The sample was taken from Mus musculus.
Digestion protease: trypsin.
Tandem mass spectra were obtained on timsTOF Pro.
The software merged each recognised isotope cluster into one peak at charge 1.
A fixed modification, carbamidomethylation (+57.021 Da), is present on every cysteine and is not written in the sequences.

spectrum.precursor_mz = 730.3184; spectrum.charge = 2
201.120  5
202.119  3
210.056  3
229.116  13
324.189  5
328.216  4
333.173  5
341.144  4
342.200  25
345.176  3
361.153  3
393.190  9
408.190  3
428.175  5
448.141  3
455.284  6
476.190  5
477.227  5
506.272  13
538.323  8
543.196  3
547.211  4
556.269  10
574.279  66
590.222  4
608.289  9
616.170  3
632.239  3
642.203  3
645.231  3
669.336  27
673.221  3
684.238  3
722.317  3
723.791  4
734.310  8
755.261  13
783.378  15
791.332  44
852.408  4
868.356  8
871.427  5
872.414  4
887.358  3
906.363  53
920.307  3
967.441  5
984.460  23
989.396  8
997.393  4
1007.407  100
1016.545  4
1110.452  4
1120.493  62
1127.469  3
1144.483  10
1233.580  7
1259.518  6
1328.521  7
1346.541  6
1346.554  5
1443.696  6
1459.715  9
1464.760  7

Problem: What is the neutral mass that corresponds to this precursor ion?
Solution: Applying (m/z − 1.00728) × 2 yields 1458.622 Da.

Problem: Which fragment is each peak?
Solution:
m/z 201.120: b2
m/z 393.190: y3
m/z 506.272: y4
m/z 590.222: b5
m/z 669.336: y5
m/z 783.378: y6
m/z 984.460: y8
m/z 1144.483: y9
m/z 1259.518: y10
m/z 1328.521: y11-H2O
m/z 1346.541: y11

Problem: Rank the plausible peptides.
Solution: LSDCNSNYIMSR (99%)

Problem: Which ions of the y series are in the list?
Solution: y3, y4, y5, y6, y8, y9, y10 and y11.